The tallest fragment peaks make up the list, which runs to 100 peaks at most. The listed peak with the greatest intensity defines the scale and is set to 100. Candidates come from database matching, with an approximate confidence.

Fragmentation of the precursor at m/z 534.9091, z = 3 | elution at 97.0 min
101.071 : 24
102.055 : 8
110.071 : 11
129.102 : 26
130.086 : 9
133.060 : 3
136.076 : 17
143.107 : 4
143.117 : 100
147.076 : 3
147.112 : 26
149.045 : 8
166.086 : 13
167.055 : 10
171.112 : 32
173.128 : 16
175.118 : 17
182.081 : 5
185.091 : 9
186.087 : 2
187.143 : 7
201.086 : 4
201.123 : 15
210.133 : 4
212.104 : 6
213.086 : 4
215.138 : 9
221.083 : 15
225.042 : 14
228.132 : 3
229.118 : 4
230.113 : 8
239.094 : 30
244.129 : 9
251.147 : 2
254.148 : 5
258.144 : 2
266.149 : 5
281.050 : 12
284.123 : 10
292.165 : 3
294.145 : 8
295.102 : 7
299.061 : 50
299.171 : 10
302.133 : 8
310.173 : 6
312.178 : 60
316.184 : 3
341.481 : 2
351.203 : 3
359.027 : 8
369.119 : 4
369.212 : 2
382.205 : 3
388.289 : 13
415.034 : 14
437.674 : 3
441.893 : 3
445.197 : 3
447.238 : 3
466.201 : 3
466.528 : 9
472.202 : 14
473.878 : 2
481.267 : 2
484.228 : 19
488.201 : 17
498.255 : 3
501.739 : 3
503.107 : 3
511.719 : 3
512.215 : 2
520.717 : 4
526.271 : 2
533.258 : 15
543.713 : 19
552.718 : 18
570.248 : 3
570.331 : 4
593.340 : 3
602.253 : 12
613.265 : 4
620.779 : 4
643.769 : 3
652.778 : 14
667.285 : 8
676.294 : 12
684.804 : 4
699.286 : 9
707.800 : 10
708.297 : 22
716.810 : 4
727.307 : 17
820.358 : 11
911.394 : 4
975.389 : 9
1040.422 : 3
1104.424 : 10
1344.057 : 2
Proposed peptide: AVQTVETM[Oxidation]NEGDHR
Certainty: 99%
Other possibilities: nothing close
Formula: C63H103N21O26S
Theoretical neutral mass: 1601.7104 Da
Intensity explained: 44%
Bonds covered: 11 of 13
Protein match: Gem-associated protein 6 (GEMIN6, Q8WXD5)
Protein positions: 64-77
Taxon: Homo sapiens
Precursor neutral mass: 1601.705 Da
Order not fixed by the main ion series: A1-V2, G11-D12
Fragment ions:
101.071 imm Q
102.055 imm E
110.071 imm H
143.117 a2
171.112 b2
175.118 y1
299.171 b3
312.178 y2
382.205 b4-H2O
437.674 y7^2
484.228 y4
488.201 y8^2
520.717 y9-CH4SO^2
543.713 y9-H2O^2
552.718 y9^2
602.253 y10^2
613.265 y5
620.779 y11-CH4SO^2
643.769 y11-H2O^2
652.778 y11^2
684.804 y12-CH4SO^2
707.800 y12-H2O^2
708.297 y12-NH3^2
716.810 y12^2
727.307 y6
911.394 y8-CH4SO
975.389 y8
1104.424 y9

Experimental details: The sample comes from Homo sapiens. Conditions of this sample: extract: multidrug inhibitor bead kinase enrichment; method: 2 m monolithic silica-C18 column, Q Exactive. Precursors were fragmented using HCD.